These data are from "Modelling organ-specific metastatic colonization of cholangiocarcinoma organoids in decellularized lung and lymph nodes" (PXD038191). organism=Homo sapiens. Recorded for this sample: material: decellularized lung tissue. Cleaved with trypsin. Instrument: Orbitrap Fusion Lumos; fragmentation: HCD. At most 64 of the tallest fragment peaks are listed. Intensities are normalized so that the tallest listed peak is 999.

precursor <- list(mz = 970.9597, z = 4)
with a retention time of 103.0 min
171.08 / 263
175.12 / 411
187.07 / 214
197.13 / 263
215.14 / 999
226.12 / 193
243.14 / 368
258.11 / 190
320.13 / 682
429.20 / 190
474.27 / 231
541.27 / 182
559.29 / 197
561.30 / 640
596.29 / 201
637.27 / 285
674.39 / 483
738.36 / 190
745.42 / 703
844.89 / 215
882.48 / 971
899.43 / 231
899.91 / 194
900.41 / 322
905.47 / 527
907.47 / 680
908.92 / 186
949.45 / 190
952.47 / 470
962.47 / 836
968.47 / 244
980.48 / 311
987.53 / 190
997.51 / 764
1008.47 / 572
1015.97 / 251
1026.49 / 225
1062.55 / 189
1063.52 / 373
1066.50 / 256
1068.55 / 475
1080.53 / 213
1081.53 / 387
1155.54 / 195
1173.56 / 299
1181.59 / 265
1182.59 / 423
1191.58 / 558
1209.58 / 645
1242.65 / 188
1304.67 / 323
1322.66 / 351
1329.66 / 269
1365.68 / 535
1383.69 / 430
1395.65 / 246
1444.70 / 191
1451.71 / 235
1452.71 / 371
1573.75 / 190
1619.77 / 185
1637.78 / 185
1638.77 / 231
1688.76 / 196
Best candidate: EIGEATEHLTQLEADLTDVQDENFNAN(deam)HALSGLER
How sure: 98%
Mods: deamidation on N27; Precursor mass error: +1.6 ppm; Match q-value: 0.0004; Protein's organism: Homo sapiens; Precursor neutral mass: 3879.810 Da
Peaks accounted for: 175.12 y1, 187.07 internal-GE, 215.14 a2, 243.14 b2, 258.11 internal-GEA, 429.20 b4, 474.27 y4, 561.30 y5, 596.29 b11-18(2+), 674.39 y6, 745.42 y7, 882.48 y8, 899.91 y16-17(2+), 900.41 y16-17(2+)+i, 949.45 y17-17(2+), 952.47 a9, 962.47 b9-18, 980.48 b9, 997.51 y9, 1063.52 b10-18, 1068.55 y10, 1081.53 b10, 1155.54 b32(3+), 1181.59 a11, 1182.59 y11, 1191.58 b11-18, 1209.58 b11, 1304.67 b12-18, 1322.66 b12, 1329.66 y12, 1451.71 b13, 1452.71 b13+i, 1619.77 b15-18, 1637.78 b15